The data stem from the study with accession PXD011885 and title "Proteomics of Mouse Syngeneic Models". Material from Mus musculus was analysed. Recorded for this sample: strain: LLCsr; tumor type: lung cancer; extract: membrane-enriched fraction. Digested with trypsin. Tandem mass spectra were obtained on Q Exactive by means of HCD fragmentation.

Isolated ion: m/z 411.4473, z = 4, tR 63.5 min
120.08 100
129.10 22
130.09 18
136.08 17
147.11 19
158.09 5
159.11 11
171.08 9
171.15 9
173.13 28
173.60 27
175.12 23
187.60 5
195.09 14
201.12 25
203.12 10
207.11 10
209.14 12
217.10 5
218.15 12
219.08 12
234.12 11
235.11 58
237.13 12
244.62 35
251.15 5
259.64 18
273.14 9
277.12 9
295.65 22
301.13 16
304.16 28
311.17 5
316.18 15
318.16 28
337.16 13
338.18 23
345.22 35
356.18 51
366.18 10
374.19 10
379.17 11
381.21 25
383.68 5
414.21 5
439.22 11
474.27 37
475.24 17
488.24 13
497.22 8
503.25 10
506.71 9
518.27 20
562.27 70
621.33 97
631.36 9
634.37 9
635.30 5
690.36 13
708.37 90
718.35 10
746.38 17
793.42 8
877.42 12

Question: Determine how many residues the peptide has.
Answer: Residue count: 13.

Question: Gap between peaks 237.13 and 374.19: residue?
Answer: Gap of 137.06 observed, consistent with residue mass 137.06 for histidine (H).

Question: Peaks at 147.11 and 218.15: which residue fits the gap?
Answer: The difference is 71.04, which corresponds to alanine (A), residue mass 71.04.

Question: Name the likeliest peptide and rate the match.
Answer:
1. HVHNFMMDIHYAK, very strong, 99%

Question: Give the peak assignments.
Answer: 120.08 = imm. F, 129.10 = y1-H2O, 130.09 = y1-NH3, 136.08 = imm. Y, 147.11 = y1, 187.60 = b3^2+, 201.12 = y2-NH3, 209.14 = a2, 218.15 = y2, 237.13 = b2, 244.62 = b4^2+, 259.64 = y4^2+, 316.18 = y5^2+, 318.16 = b5^2+, 356.18 = b3-H2O, 366.18 = int. DIH, 374.19 = b3, 381.21 = y3, 383.68 = b6^2+, 414.21 = int. IHY, 439.22 = y7^2+, 488.24 = b4, 497.22 = int. MDIH, 506.71 = b8^2+, 518.27 = y4, 631.36 = y5, 746.38 = y6, 877.42 = y7